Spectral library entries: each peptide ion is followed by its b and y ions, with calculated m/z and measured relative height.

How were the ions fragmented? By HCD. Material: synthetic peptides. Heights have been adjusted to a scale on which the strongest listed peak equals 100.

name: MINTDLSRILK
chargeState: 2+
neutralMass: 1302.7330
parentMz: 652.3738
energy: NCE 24
moz: [147.113,245.132,260.197,359.175,373.281,460.222,466.237,522.779,529.382,530.311,575.249,579.321,586.854,616.414,688.333,729.498,844.525,931.467,945.573,1044.551,1059.616,1157.635]
I: [36,45,20,23,9,12,28,22,6,100,26,10,33,22,4,38,30,15,37,35,99,53]
ann: ["y1","b2","y2","b3","y3","b4","b8++","b9++","y4","y9++","b5","b10++","y10++","y5","b6","y6","y7","b8","y8","b9","y9","b10"]

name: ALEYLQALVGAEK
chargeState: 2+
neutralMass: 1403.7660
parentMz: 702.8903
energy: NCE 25
moz: [147.113,185.128,276.155,314.171,347.193,404.214,408.235,464.777,477.234,503.282,546.308,590.318,610.830,616.366,667.372,687.404,718.377,789.414,815.462,902.498,928.546,1001.567,1058.588,1091.609,1129.625,1220.652]
I: [5,57,7,47,8,46,2,6,33,29,6,23,13,26,4,58,11,11,100,7,71,8,3,73,1,43]
ann: ["y1","b2","y2","b3","y3","y4","y8++","y9++","b4","y5","y10++","b5","y11++","y6","y12++","y7","b6","b7","y8","b8","y9","b9","b10","y10","b11","y11"]

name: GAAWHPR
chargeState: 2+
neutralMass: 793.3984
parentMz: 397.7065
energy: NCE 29
moz: [129.066,175.119,200.103,272.172,298.159,333.677,369.196,386.182,409.231,595.310,666.347]
I: [43,44,13,98,24,23,9,3,100,75,58]
ann: ["b2","y1","b3","y2","y4++","y5++","y6++","b4","y3","y4","y5"]

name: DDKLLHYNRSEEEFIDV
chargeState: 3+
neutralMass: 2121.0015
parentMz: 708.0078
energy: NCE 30
moz: [118.086,231.061,233.113,346.197,359.156,361.695,472.240,585.324,622.308,686.336,722.383,750.857,751.351,815.379,880.393,885.446,888.913,945.455,1002.969]
I: [24,1,60,2,3,1,11,9,1,7,8,16,10,96,11,2,100,23,29]
ann: ["y1","b2","y2","y3","b3","b6++","b4","b5","y5","b11++","b6","b12++","y6","b13++","y7","b7","b14++","b15++","b16++"]